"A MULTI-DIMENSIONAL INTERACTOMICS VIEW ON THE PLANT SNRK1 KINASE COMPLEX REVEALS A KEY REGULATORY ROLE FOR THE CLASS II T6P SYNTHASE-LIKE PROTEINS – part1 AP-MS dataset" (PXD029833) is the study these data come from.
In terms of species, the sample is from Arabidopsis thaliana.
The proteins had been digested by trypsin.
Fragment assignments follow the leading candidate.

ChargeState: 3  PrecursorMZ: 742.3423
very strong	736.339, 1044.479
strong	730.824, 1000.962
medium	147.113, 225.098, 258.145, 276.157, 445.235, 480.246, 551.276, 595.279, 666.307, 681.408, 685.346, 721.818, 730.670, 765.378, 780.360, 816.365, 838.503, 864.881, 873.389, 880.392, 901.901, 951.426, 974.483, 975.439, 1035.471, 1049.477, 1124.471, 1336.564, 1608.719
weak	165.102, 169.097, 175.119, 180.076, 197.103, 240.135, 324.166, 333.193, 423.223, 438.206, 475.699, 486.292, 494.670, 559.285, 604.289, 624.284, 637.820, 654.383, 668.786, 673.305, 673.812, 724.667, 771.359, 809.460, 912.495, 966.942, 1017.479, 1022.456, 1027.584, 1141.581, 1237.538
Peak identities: 147.113: y1, 276.157: y2, 423.223: y3, 480.246: y4, 595.279: y5, 666.307: y6, 765.378: y7, 880.392: y8, 1124.471: y10, 1336.564: y12, 668.786: y12++, 816.365: y15++, 951.426: y17++, 1000.962: y18++, 1044.479: y19++, 225.098: b2, 324.166: b3, 438.206: b4, 445.235: b8++, 551.276: b10++, 673.305: b12++, 730.824: b13++, 780.360: b14++, 873.389: b16++, 901.901: b17++, 975.439: b18++, 258.145: y2-H2O, 1035.471: y19-H2O++, 721.818: b13-H2O++, 771.359: b14-H2O++, 864.881: b16-NH3++, 197.103: a2, 736.339: prec-H2O+++, 673.812: b12++ iso1
Interpretation: HSVNRPPTPDEDDVADGFEK, probability 0.99
Modified residues: none; Chemical formula: C94H141N27O36; Monoisotopic mass: 2224.0033 Da; Precursor mass error: +0.8 ppm; Backbone bonds with an ion: 15 of 19; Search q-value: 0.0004; Measured neutral mass: 2224.005 Da